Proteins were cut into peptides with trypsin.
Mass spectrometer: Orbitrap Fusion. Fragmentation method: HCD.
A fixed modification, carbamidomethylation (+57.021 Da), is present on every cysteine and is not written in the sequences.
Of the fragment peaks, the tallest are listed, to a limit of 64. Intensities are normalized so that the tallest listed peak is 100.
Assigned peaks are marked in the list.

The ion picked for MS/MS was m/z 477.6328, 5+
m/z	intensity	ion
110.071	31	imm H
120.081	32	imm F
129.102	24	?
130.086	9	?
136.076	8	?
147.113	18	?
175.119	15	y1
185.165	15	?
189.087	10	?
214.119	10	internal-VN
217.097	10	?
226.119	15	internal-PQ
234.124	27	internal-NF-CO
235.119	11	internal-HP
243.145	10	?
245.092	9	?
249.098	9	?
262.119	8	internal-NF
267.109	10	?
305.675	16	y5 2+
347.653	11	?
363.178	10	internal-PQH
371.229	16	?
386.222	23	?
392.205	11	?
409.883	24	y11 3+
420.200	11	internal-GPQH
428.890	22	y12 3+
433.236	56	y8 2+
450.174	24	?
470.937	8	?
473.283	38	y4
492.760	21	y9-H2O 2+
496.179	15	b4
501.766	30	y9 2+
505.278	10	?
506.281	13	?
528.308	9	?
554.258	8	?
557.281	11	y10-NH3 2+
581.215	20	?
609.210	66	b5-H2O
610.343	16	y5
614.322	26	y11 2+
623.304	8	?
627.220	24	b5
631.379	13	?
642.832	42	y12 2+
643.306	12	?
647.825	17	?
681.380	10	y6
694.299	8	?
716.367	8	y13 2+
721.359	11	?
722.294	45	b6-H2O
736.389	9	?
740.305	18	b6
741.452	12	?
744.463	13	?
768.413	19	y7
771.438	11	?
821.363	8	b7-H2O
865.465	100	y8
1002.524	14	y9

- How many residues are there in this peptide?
  Residue count: 21.

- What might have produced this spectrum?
  EDNHMIVNFGPQHPSAHGQLR (prob. 99%)

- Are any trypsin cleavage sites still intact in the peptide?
  No.

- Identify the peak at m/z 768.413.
  It is y7 at m/z 768.413: the last 7 residues (SAHGQLR), charge 1+.